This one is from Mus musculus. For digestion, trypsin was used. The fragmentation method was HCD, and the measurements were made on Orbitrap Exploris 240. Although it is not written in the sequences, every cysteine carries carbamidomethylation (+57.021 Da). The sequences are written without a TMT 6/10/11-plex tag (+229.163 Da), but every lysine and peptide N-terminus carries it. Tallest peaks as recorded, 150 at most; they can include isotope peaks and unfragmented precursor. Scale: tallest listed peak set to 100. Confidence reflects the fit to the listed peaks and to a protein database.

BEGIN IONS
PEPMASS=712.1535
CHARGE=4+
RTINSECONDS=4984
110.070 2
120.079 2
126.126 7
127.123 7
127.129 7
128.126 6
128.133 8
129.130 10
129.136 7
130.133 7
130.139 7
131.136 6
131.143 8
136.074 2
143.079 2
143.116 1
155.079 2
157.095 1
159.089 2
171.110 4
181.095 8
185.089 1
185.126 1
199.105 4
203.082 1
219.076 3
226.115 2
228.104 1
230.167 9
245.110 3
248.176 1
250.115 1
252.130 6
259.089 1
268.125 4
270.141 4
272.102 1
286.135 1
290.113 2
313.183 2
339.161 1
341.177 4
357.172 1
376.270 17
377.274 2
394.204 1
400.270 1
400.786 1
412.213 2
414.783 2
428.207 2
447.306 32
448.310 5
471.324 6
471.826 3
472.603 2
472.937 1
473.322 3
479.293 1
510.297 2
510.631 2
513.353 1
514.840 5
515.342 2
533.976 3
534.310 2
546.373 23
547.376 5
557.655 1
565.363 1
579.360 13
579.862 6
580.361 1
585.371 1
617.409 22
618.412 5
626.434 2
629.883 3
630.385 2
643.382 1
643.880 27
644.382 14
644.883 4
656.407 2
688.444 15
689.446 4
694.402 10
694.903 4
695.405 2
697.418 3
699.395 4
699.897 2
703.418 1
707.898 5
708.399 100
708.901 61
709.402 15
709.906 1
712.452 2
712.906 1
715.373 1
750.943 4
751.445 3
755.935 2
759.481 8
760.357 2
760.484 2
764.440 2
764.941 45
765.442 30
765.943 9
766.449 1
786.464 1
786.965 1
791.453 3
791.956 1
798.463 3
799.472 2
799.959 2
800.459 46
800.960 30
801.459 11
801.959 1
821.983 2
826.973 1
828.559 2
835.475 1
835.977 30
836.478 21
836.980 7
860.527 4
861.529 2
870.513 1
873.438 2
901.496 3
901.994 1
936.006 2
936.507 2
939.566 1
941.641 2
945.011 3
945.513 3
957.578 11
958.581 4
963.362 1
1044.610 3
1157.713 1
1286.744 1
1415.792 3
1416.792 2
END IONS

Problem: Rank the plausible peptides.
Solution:
#1 KGAILSEEELAAMSPTAAAVAK | 99%

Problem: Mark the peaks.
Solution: y1 376.270 | y2 447.306 | y3 546.373 | y4 617.409 | y5 688.444 | y6 759.481 | y7 860.527 | y8 957.578 | y8²⁺ 479.293 | y9 1044.610 | b4 828.559 | b4²⁺ 414.783 | b5 941.641 | b5²⁺ 471.324 | b6²⁺ 514.840 | b7 1157.713 | b7²⁺ 579.360 | b8 1286.744 | b8²⁺ 643.880 | b9 1415.792 | b9²⁺ 708.399 | b10²⁺ 764.941 | b11²⁺ 800.459 | b12²⁺ 835.977 | b13²⁺ 901.496 | b14²⁺ 945.011 | y8-H2O 939.566 | b2-H2O 626.434 | b9-H2O²⁺ 699.395 | b10-H2O²⁺ 755.935 | b11-H2O²⁺ 791.453 | b12-H2O²⁺ 826.973 | b14-H2O²⁺ 936.006 | p-NH3⁴⁺ 707.898 | int. AA 143.079 | int. AV-CO 143.116 | int. SP-CO 157.095 | int. AV 171.110 | int. PT-H2O 181.095 | int. SP 185.089 | int. AI 185.126 | int. PT 199.105 | int. AM 203.082 | int. MS 219.076 | int. PTA-H2O 252.130 | int. EE 259.089 | int. SPT-H2O 268.125 | int. PTA 270.141 | int. AMS-H2O 272.102 | int. SPT 286.135 | int. AMS 290.113 | int. AAAV 313.183 | int. PTAA 341.177 | int. SPTA 357.172 | int. PTAAA 412.213 | intact tag 230.167 | reporter ion 126.126 | reporter ion 127.123 | reporter ion 127.129 | reporter ion 128.126 | reporter ion 128.133 | reporter ion 129.130 | reporter ion 129.136 | reporter ion 130.133 | reporter ion 130.139 | reporter ion 131.136 | reporter ion 131.143 | y1 iso1 377.274 | y2 iso1 448.310 | b5²⁺ iso1 471.826 | b6²⁺ iso1 515.342 | y3 iso1 547.376 | b7²⁺ iso1 579.862 | b7²⁺ iso2 580.361 | y4 iso1 618.412 | b8²⁺ iso1 644.382 | b8²⁺ iso2 644.883 | y5 iso1 689.446 | b9-H2O²⁺ iso1 699.897 | b9²⁺ iso1 708.901 | b9²⁺ iso2 709.402 | b9²⁺ iso3 709.906 | y6 iso1 760.484 | b10²⁺ iso1 765.442 | b10²⁺ iso2 765.943 | b10²⁺ iso3 766.449 | b11-H2O²⁺ iso1 791.956 | b11²⁺ iso1 800.960 | b11²⁺ iso2 801.459 | b11²⁺ iso3 801.959 | b12²⁺ iso1 836.478 | b12²⁺ iso2 836.980 | y7 iso1 861.529 | b13²⁺ iso1 901.994 | b14-H2O²⁺ iso1 936.507 | b14²⁺ iso1 945.513 | y8 iso1 958.581 | b9 iso1 1416.792